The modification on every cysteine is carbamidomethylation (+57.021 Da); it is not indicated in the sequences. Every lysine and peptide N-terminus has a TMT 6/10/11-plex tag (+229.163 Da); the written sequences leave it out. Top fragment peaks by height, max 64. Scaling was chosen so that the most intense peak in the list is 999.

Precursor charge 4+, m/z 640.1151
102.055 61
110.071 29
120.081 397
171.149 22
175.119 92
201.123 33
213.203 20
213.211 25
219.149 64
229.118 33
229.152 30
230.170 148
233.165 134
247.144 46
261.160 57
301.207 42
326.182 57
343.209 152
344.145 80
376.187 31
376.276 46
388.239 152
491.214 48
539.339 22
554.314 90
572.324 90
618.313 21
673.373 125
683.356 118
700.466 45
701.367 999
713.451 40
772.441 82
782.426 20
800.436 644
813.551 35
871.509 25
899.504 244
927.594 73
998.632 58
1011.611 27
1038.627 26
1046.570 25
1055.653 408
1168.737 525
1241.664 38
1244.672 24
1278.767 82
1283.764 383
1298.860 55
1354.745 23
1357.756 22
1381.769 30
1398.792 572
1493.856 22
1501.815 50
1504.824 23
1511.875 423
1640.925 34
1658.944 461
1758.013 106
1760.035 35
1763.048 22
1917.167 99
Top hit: ASPSEVVFLDDIGANLKPAR
Confidence: confident
Chemical formula: C109[13C]8H191N27[15N]2O34 | Calculated monoisotopic mass: 2556.4317 Da | Precursor error: -0.2 ppm | Bonds covered: 17 of 19 | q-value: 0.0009 | Source protein: Bifunctional epoxide hydrolase 2 (EPHX2, P34913) | Species: Homo sapiens | Precursor neutral mass: 2556.431 Da
Peak annotations:
102.055 61 immonium E
110.071 29 unknown
120.081 397 immonium F
171.149 22 unknown
175.119 92 y1+
201.123 33 internal EV-CO
213.203 20 unknown
213.211 25 unknown
219.149 64 internal VF-CO
229.118 33 internal EV
229.152 30 unknown
230.170 148 intact tag
233.165 134 internal FL-CO
247.144 46 internal VF
261.160 57 internal FL
301.207 42 b1+
326.182 57 y3-NH3+
343.209 152 y3+
344.145 80 internal LDD
376.187 31 internal FLD
376.276 46 unknown
388.239 152 b2+
491.214 48 internal FLDD
539.339 22 unknown
554.314 90 b4-H2O+
572.324 90 b4+
618.313 21 unknown
673.373 125 a5+
683.356 118 b5-H2O+
700.466 45 y4+
701.367 999 b5+
713.451 40 unknown
772.441 82 a6+
782.426 20 b6-H2O+
800.436 644 b6+
813.551 35 y5+
871.509 25 a7+
899.504 244 b7+
927.594 73 y6+
998.632 58 y7+
1011.611 27 unknown
1038.627 26 y8-NH3+
1046.570 25 b8+
1055.653 408 y8+
1168.737 525 y9+
1241.664 38 unknown
1244.672 24 unknown
1278.767 82 unknown
1283.764 383 y10+
1298.860 55 unknown
1354.745 23 unknown
1357.756 22 unknown
1381.769 30 y11-NH3+
1398.792 572 y11+
1493.856 22 y12-H2O+
1501.815 50 unknown
1504.824 23 unknown
1511.875 423 y12+
1640.925 34 y13-H2O+
1658.944 461 y13+
1758.013 106 y14+
1760.035 35 unknown
1763.048 22 unknown
1917.167 99 unknown

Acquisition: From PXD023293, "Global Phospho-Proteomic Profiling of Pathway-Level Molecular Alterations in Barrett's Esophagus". Sample species: Homo sapiens. The sample was digested using trypsin. Instrument for these spectra: Q Exactive HF-X. These are deconvoluted peaks, so an ion of higher charge, the precursor included, can appear at its 1+ m/z.